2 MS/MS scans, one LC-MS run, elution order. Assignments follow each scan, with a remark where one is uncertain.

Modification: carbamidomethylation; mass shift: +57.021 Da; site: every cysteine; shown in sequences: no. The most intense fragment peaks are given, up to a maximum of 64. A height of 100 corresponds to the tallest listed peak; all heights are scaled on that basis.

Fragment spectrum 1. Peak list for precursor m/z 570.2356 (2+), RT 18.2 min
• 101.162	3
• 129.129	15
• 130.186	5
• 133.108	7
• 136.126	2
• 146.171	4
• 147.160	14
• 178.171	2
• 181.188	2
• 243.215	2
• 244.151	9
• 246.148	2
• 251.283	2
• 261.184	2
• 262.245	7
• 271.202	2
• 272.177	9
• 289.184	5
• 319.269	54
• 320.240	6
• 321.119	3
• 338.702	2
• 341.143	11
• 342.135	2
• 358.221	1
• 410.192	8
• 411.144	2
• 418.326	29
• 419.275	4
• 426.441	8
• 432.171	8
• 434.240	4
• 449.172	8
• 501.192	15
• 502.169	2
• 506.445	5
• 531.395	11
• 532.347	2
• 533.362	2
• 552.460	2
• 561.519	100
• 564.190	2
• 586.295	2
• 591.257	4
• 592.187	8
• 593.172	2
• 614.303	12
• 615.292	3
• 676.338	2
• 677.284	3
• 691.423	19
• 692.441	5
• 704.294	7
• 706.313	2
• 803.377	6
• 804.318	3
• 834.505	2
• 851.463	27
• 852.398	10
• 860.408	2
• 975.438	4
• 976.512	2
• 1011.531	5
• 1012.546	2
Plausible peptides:
1. QCCCIVGDK - about even, 60%
2. something else - about even, 40%
Precursor neutral mass: 1138.457 Da
Ions assigned: -

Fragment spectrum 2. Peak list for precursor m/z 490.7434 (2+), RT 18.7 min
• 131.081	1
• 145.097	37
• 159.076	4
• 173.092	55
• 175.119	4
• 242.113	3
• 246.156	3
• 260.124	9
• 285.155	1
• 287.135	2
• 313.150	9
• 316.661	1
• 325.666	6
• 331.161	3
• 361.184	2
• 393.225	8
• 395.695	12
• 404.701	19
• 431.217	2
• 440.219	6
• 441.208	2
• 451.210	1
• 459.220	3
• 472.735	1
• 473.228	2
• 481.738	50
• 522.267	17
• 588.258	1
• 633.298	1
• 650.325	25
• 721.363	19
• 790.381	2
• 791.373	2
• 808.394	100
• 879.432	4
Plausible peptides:
1. TASAQEFAR - almost certain, 99%
Molecular formula: C41H65N13O15
Theoretical neutral mass: 979.4723 Da
Error: -0.1 ppm
Precursor neutral mass: 979.472 Da
Ions assigned:
- y1, 175.119
- y2, 246.156
- y3, 393.225
- y4, 522.267
- y5, 650.325
- y5++, 325.666
- y6, 721.363
- y6++, 361.184
- y7, 808.394
- y7++, 404.701
- y8, 879.432
- y8++, 440.219
- b2, 173.092
- b3, 260.124
- b4, 331.161
- b5, 459.220
- b6, 588.258
- y5-NH3, 633.298
- y5-H2O++, 316.661
- y7-H2O, 790.381
- y7-NH3, 791.373
- y7-H2O++, 395.695
- y8-H2O++, 431.217
- b3-H2O, 242.113
- b4-H2O, 313.150
- b5-H2O, 441.208
- a2, 145.097
- precursor-H2O++, 481.738
- int(AS-CO), 131.081
- int(AS), 159.076
- int(SAQ), 287.135

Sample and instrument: Experimental condition: run type: standard. Fragmentation = HCD. Origin: chemical peptide synthesis.